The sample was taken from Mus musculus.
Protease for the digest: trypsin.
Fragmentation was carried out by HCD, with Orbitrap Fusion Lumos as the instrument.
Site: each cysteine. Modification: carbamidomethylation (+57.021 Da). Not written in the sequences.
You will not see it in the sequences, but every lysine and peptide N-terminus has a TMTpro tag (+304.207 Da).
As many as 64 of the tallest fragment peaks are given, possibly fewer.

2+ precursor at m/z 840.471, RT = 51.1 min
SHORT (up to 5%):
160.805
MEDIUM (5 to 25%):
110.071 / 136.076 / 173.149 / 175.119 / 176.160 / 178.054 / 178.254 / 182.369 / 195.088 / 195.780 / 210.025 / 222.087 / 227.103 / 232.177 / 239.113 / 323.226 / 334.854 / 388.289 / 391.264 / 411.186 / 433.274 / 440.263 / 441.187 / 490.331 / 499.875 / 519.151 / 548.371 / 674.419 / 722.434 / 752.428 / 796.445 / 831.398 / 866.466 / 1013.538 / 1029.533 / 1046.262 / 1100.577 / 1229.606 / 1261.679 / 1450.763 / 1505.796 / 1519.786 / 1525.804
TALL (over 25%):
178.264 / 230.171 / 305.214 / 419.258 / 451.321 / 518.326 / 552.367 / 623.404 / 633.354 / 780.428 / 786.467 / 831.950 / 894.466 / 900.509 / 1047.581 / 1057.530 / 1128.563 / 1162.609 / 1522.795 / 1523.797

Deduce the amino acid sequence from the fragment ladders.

A precursor at m/z 840.471 with charge 2+ means a neutral mass of 1678.927 Da.

y ladder as read from the C-terminus, with water plus a proton (19.018) as the base:
y1 451.321: +432.303 = K(+304.21)
y2 552.367: +101.046 = T
y3 623.404: +71.037 = A
y4 786.467: +163.063 = Y
y5 900.509: +114.042 = N
y6 1047.581: +147.072 = F
y7 1162.609: +115.028 = D
y8 1261.679: +99.070 = V
The whole peptide (MH+) lies 418.26 above the last y ion, matching N with the terminal +304.21

b series, N-terminal residue first, counted from a proton (1.007):
b1 419.258: +418.251 = N with the terminal +304.21
b2 518.326: +99.068 = V
b3 633.354: +115.028 = D
b4 780.428: +147.074 = F
b5 894.466: +114.038 = N
b6 1057.530: +163.064 = Y
b7 1128.563: +71.033 = A
b8 1229.606: +101.043 = T
Step from the last b ion to MH+ less water: 432.32 = K(+304.21)

Record: peptide NVDFNYATK, matched; mass 1678.918 Da, calculated.

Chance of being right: 99%
Explained peaks:
- immonium Y, 136.076
- intact tag, 305.214
- a1, 391.264
- b1, 419.258
- y1, 451.321
- a2, 490.331
- b2, 518.326
- y2, 552.367
- y3, 623.404
- b3, 633.354
- a4, 752.428
- b4, 780.428
- y4, 786.467
- parent-NH3^2+, 831.950
- a5, 866.466
- b5, 894.466
- y5, 900.509
- a6, 1029.533
- y6, 1047.581
- b6, 1057.530
- a7, 1100.577
- b7, 1128.563
- y7, 1162.609
- b8, 1229.606
- y8, 1261.679